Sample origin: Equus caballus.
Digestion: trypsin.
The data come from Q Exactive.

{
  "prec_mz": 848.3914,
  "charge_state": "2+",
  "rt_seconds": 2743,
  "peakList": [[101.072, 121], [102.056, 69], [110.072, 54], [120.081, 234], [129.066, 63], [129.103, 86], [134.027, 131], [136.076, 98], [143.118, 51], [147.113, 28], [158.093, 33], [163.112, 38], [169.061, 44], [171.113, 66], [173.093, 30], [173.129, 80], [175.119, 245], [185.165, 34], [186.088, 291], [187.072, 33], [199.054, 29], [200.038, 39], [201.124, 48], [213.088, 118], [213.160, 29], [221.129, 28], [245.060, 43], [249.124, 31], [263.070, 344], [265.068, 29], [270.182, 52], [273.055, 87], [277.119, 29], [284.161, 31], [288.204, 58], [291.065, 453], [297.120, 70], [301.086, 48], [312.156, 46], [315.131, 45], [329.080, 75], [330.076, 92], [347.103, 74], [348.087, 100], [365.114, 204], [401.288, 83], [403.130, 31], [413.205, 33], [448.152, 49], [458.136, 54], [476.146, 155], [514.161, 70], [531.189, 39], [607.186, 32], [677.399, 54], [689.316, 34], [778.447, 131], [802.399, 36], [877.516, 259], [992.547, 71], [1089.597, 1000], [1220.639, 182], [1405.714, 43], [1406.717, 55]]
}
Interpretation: no confident match